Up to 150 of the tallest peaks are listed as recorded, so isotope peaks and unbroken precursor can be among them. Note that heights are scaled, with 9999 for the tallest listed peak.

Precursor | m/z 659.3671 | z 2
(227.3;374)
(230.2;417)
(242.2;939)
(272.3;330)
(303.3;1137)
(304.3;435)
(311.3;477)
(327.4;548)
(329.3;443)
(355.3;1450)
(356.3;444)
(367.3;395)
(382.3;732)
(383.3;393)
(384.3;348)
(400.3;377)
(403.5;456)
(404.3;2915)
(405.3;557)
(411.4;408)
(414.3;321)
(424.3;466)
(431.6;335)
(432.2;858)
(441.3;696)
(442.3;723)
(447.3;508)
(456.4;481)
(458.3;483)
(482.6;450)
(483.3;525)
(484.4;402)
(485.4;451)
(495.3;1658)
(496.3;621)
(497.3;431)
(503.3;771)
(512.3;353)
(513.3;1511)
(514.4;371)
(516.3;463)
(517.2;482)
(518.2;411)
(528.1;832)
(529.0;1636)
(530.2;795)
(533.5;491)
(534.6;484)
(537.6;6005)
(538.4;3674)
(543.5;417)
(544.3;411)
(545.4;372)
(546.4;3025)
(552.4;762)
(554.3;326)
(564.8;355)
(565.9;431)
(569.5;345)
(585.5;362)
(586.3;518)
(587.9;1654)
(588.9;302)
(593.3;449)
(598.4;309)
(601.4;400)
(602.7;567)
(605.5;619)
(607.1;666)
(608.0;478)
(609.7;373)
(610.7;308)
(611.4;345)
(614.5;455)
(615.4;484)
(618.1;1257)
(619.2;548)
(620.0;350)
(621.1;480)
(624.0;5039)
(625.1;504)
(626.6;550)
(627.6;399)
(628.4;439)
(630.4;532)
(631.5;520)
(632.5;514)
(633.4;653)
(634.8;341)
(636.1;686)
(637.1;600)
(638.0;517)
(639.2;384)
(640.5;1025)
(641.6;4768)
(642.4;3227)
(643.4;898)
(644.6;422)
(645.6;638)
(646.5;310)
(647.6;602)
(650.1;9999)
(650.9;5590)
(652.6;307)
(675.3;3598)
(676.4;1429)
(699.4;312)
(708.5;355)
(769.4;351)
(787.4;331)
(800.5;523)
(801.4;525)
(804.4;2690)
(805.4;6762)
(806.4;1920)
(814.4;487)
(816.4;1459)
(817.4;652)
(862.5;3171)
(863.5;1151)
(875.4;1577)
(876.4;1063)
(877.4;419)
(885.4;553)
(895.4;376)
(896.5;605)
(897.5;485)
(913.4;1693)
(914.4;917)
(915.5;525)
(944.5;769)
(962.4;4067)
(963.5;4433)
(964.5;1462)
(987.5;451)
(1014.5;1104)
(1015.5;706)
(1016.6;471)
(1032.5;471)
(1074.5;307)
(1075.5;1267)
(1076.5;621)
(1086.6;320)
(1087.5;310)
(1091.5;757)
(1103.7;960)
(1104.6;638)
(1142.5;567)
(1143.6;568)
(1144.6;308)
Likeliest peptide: LIQTGPPGLHER 99%
Modifications: none
Elemental formula: C58H96N18O17
Matched intensity: 29%
Bond coverage: 10 of 11
Order not fixed by the main ion series: none
Fragment matches: 650.1 prec-H2O++, 805.4 y(7), 963.5 y(9), 862.5 y(8), 546.4 y(10)++, 806.4 y(7) M+1, 495.3 b(5)-H2O, 513.3 b(5), 964.5 y(9) M+1, 355.3 b(3), 863.5 y(8) M+1, 1014.5 b(10), 1091.5 y(10), 1015.5 b(10) M+1, 441.3 y(3), 1143.6 b(11), 456.4 b(4), 356.3 b(3) M+1, 227.3 b(2), 514.4 b(5) M+1, 708.5 y(6), 611.4 y(5), 787.4 y(7)-H2O, 554.3 y(4), 1144.6 b(11) M+1, 1074.5 y(10)-NH3

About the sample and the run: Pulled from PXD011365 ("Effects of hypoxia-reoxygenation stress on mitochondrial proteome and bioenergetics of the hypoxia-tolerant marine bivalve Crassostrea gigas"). The sample originates from Magallana gigas. The sample: material: gill mitochondria; extract: phosphoprotein-enriched mitochondrial proteins. The digestion used trypsin. Fragment m/z values are accurate only to about 0.5.